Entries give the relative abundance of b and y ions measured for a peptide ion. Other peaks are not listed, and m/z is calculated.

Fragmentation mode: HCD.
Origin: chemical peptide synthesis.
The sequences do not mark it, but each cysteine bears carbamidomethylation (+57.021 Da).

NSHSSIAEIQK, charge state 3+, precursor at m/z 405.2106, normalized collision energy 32
1) 138.089(1) y2^2+
2) 147.113(35) y1
3) 194.631(2) y3^2+
4) 213.590(5) b4^2+
5) 257.106(2) b5^2+
6) 259.153(9) y4^2+
7) 275.171(48) y2
8) 294.671(3) y5^2+
9) 339.141(22) b3
10) 388.255(65) y3
11) 426.173(19) b4
12) 506.775(2) y9^2+
13) 513.205(46) b5
14) 517.298(67) y4
15) 588.335(100) y5
16) 626.289(15) b6
17) 697.326(6) b7
18) 701.419(3) y6
19) 788.451(3) y7
20) 826.369(3) b8
21) 875.483(7) y8

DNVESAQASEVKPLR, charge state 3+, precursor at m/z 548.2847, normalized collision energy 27
1) 175.119(1) y1
2) 230.077(62) b2
3) 306.713(1) y5^2+
4) 329.146(13) b3
5) 385.256(8) y3
6) 414.751(4) y7^2+
7) 450.269(4) y8^2+
8) 458.188(3) b4
9) 513.351(4) y4
10) 514.298(8) y9^2+
11) 545.220(1) b5
12) 549.817(18) y10^2+
13) 593.333(78) y11^2+
14) 612.419(2) y5
15) 657.854(100) y12^2+
16) 707.388(48) y13^2+
17) 741.462(2) y6
18) 764.410(3) y14^2+
19) 828.494(7) y7
20) 899.531(6) y8
21) 1027.589(2) y9
22) 1098.627(1) y10

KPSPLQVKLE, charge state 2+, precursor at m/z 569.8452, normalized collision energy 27
1) 148.060(12) y1
2) 226.155(23) b2
3) 261.145(40) y2
4) 313.187(7) b3
5) 326.195(2) b6^2+
6) 375.729(2) b7^2+
7) 389.239(18) y3
8) 413.755(8) y7^2+
9) 439.777(13) b8^2+
10) 457.271(3) y8^2+
11) 488.308(10) y4
12) 496.319(100) b9^2+
13) 505.798(23) y9^2+
14) 523.324(5) b5
15) 616.366(4) y5
16) 651.382(16) b6
17) 729.451(1) y6
18) 750.451(50) b7
19) 826.503(13) y7
20) 878.546(34) b8
21) 913.535(17) y8
22) 1010.588(20) y9

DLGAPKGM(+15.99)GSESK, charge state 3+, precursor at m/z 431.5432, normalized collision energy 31
1) 147.113(9) y1
2) 229.118(20) b2
3) 234.145(29) y2
4) 286.140(12) b3
5) 357.177(1) b4
6) 363.187(2) y3
7) 420.200(12) y8^2+
8) 450.219(2) y4
9) 468.726(100) y9^2+
10) 504.245(8) y10^2+
11) 507.241(6) y5
12) 532.756(68) y11^2+
13) 589.298(1) y12^2+
14) 654.276(2) y6
15) 711.298(25) y7
16) 839.393(8) y8
17) 936.445(7) y9

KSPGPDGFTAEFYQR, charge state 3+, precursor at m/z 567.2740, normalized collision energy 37
1) 157.097(1) b3^2+
2) 175.119(31) y1
3) 216.134(10) b2
4) 303.178(24) y2
5) 307.158(2) y4^2+
6) 320.158(1) b7^2+
7) 370.208(4) b4
8) 466.241(65) y3
9) 544.256(2) b11^2+
10) 582.288(5) b6
11) 613.309(100) y4
12) 639.310(15) b7
13) 742.352(86) y5
14) 786.378(15) b8
15) 813.389(59) y6
16) 887.426(8) b9
17) 914.437(32) y7
18) 958.463(7) b10
19) 1087.505(5) b11
20) 1118.526(2) y9
21) 1233.553(1) y10

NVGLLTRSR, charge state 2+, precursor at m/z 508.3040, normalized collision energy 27
1) 175.119(43) y1
2) 214.119(100) b2
3) 262.151(17) y2
4) 271.140(56) b3
5) 316.696(5) y5^2+
6) 373.238(9) y6^2+
7) 384.224(31) b4
8) 401.748(60) y7^2+
9) 418.252(8) y3
10) 451.283(46) y8^2+
11) 497.308(8) b5
12) 519.300(27) y4
13) 598.356(3) b6
14) 632.384(32) y5
15) 745.468(8) y6
16) 754.457(10) b7
17) 802.489(77) y7
18) 841.489(21) b8